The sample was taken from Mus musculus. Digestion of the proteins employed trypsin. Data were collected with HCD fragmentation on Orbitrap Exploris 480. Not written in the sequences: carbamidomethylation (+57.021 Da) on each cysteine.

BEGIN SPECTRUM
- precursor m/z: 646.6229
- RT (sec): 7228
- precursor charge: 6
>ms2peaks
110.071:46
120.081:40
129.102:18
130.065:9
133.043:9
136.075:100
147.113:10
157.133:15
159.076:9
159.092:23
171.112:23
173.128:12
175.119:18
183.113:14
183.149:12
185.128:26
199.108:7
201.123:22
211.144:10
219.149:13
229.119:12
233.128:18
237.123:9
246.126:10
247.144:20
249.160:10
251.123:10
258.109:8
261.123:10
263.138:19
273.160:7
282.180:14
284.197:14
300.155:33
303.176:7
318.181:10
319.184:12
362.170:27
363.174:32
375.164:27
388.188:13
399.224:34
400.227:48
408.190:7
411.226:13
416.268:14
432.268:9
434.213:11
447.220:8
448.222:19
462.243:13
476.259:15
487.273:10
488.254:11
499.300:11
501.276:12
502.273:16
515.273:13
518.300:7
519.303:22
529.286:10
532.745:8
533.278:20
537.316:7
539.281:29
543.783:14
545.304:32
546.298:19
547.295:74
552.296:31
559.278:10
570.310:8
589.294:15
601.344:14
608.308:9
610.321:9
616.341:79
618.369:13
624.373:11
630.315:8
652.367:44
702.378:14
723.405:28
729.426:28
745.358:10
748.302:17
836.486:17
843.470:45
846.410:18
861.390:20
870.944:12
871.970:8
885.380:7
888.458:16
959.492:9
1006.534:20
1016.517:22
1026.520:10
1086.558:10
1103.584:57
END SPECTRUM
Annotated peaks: 147.113 is y1 +K | 408.190 is y3 +CT | 608.308 is y5 +SL | 745.358 is y6 +H | 846.410 is y7 +T | 959.492 is y8 +I | 159.076 is b2 +TG | 748.302 is b6 | 861.390 is b7 +I | 129.102 is y1-H2O | 110.071 is imm H | 133.043 is imm C(cam) | 136.075 is imm Y | 159.092 is imm W
Sequences that fit:
1. TGDKWCIYPTYDYTHCLCDSIEHITHSLCTK (probable, 90%)
Precursor mass error: +1.1 ppm
Intensity explained: 16%
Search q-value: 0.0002
Protein match: Glutamine--tRNA ligase (Qars1, Q8BML9)
Location: 428-458
Species: Mus musculus
Observed mass: 3873.694 Da
Likely co-fragmented peptide: IAPLAEGALPYNLAELQR, 3+, precursor 647.03. Ions: 175.119 is y1 | 185.128 is b2 | 282.180 is b3 | 303.176 is y2 | 545.304 is y4 | 616.341 is y5 | 652.367 is b7 | 723.405 is b8 | 729.426 is y6 | 836.486 is b9 | 843.470 is y7 | 1006.534 is y8 | 1103.584 is y9